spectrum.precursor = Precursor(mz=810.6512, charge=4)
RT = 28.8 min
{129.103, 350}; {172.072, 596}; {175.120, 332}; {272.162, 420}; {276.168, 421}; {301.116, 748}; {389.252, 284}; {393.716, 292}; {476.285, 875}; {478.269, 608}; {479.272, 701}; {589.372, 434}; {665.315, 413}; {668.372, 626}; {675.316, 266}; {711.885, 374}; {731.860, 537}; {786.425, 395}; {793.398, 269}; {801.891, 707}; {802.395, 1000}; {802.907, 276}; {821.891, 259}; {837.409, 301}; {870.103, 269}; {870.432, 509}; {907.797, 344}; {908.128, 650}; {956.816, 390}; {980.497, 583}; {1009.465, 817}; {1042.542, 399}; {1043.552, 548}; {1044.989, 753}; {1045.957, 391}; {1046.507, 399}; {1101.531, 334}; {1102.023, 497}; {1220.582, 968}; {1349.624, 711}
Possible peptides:
1) NGEAFLVGLHIAPYDNAGYAQHDPDRDRK: good
Molecular formula: C142H211N43O45; Calculated monoisotopic mass: 3238.5544 Da; Precursor error: +6.6 ppm; Matched intensity: 41%; Backbone bonds with an ion: 10 of 28; Species: Nitratidesulfovibrio vulgaris; Neutral mass: 3238.576 Da; Stretches of unproven order: N1-G2, V7-I11, P13-D15, N16-Q21, H22-D23, P24-K29
Identified fragments: {"y1-H2O": 129.103, "b2": 172.072, "b3": 301.116, "y6^2+": 393.716, "y6": 786.425, "y14^2+": 821.891, "y23^3+": 870.103, "y23^3+ iso1": 870.432, "y24^3+": 907.797, "y24^3+ iso1": 908.128, "y25^3+": 956.816, "y26^3+": 980.497, "y17^2+": 1009.465, "y18^2+": 1044.989, "b21^2+": 1101.531, "y10-NH3": 1220.582}

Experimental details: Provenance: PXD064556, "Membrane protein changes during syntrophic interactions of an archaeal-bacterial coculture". The study's record names Nitratidesulfovibrio vulgaris str. Hildenborough and Methanococcus maripaludis S2. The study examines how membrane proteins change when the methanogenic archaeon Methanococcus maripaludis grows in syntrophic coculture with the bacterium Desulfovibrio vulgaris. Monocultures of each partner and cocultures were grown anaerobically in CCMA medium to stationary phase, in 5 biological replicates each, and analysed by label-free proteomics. Cleaved with trypsin. Instrument and fragmentation method: Orbitrap Exploris 480, HCD.